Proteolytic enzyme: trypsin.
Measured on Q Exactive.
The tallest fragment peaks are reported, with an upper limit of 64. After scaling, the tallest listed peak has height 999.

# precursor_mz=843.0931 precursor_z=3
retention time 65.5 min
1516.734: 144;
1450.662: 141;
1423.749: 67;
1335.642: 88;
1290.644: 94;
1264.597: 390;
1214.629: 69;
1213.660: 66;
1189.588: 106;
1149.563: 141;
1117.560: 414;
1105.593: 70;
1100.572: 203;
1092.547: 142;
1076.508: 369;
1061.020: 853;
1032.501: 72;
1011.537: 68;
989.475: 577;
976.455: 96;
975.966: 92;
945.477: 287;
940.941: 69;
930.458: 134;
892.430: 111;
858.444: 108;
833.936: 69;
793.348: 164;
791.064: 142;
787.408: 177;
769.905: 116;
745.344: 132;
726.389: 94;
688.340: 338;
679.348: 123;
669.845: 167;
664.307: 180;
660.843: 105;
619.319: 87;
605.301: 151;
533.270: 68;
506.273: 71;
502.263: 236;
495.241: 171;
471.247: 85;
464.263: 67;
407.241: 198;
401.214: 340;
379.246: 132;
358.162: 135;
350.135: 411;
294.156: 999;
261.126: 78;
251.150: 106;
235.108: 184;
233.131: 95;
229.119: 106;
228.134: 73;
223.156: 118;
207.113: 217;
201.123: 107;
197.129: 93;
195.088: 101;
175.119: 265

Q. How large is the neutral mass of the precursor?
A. The value is 2526.257 Da, the product of (m/z − 1.00728) and 3.

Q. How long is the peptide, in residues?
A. It has 21 residues.

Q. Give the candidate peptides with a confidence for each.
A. VGHIGLYRDPETLSPVEYYYR
ID confidence: firm

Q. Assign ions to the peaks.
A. 175.119 is y(1), 664.307 is y(4), 793.348 is y(5), 892.430 is y(6), 989.475 is y(7), 495.241 is y(7)^2, 1076.508 is y(8), 1189.588 is y(9), 1290.644 is y(10), 1516.734 is y(12), 975.966 is y(15)^2, 1032.501 is y(16)^2, 1061.020 is y(17)^2, 1117.560 is y(18)^2, 791.064 is y(19)^3, 294.156 is b(3), 407.241 is b(4), 464.263 is b(5), 1011.537 is b(9), 506.273 is b(9)^2, 619.319 is b(11)^2, 669.845 is b(12)^2, 726.389 is b(13)^2, 769.905 is b(14)^2, 660.843 is b(12)-H2O^2, 379.246 is a(4), 195.088 is internal GH, 197.129 is internal PV, 201.123 is internal LS, 223.156 is internal HI-CO, 229.119 is internal VE, 251.150 is internal HI